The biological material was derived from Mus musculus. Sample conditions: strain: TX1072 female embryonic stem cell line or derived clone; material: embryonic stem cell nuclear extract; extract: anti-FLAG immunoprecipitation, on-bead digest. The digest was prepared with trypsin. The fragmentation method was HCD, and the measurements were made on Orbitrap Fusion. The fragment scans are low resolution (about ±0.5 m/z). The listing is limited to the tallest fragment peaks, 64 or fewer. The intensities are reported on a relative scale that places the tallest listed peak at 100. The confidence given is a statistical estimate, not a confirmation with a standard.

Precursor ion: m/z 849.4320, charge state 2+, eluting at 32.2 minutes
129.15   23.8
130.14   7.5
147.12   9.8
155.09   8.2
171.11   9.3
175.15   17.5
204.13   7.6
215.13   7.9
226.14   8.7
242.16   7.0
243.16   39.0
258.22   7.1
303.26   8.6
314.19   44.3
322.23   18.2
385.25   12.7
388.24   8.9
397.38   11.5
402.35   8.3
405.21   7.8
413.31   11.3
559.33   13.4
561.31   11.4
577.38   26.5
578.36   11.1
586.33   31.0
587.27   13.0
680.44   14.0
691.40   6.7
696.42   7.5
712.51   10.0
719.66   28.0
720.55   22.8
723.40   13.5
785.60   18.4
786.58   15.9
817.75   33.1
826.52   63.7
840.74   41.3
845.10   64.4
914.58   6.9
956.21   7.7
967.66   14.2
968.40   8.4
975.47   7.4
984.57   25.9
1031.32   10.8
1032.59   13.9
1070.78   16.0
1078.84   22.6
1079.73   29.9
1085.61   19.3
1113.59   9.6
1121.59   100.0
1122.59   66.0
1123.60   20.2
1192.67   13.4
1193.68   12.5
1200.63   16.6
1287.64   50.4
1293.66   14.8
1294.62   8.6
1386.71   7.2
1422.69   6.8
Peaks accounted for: y(10) (1121.59) | y(10) isotope (1122.59) | p-H2O++ (840.74) | y(5) (586.33) | b(5) (577.38) | y(14)++ (785.60) | y(1) (175.15) | y(12) (1293.66) | y(8) (967.66) | y(6) (723.40) | y(11) (1192.67) | b(5)-H2O (559.33) | y(5) isotope (587.27) | y(11) isotope (1193.68) | y(10)++ (561.31) | b(5) isotope (578.36) | b(3)-NH3 (388.24) | y(12) isotope (1294.62) | b(3) (405.21) | b(9) (975.47) | b(2)-H2O (258.22) | y(13) (1422.69)
Match: KFETAPGMIHPGAWR (prob. 99%)
Modified residues: none | Chemical formula: C78H116N22O19S | Mass error: -0.8 ppm | Explained intensity: 37% | Cleavages seen: 9 of 14 | Protein match: Isoform 5 of Ubiquitin-associated protein 2-like (Ubap2l, Q80X50-5) | Organism: Mus musculus | Measured neutral mass: 1696.849 Da